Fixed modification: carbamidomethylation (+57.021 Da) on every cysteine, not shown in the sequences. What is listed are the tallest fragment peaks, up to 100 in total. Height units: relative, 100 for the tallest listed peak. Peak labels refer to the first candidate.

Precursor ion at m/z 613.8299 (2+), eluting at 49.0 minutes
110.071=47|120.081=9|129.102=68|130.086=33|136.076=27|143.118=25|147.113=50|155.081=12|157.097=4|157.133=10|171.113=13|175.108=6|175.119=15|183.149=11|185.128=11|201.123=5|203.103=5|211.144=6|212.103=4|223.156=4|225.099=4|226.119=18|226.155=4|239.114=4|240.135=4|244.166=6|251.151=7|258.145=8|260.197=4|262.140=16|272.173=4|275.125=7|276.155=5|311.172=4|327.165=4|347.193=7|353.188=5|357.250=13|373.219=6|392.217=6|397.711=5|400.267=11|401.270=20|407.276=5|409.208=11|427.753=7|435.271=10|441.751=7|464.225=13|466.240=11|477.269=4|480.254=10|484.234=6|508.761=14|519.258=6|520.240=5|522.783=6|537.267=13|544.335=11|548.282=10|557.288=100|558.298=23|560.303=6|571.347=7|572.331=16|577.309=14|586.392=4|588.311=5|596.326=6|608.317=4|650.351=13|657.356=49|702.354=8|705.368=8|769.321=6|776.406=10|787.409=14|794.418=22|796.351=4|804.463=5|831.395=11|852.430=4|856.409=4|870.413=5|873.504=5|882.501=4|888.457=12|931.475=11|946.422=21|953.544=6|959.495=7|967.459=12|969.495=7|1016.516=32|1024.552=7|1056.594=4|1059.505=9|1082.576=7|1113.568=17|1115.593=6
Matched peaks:
- 147.113: y1 +K
- 262.140: y2 +D
- 409.208: y3 +F
- 537.267: y4 +Q
- 650.351: y5 +I
- 787.409: y6 +H
- 888.457: y7 +T
- 959.495: y8 +A
- 480.254: y8^2
- 1016.516: y9 +G
- 508.761: y9^2
- 1113.568: y10 +P
- 557.288: y10^2
- 211.144: b2 +IP
- 577.309: b6
- 129.102: y1-H2O
- 130.086: y1-NH3
- 519.258: y4-H2O
- 520.240: y4-NH3
- 548.282: y10-H2O^2
- 183.149: a2
- 226.119: internal-PGA
- 327.165: internal-PGAT
- 464.225: internal-PGATH
- 110.071: imm(H)
- 120.081: imm(F)
Peptide: IPGATHIQFDK 99%
Mods: none
Molecular formula: C56H87N15O16
Matched intensity: 46%
Bonds covered: 10 of 10
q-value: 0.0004
Precursor neutral mass: 1225.645 Da
Order not fixed by the main ion series: none

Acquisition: Digestion protease: trypsin. Fragment spectra were generated by HCD and measured on Orbitrap Exploris 480.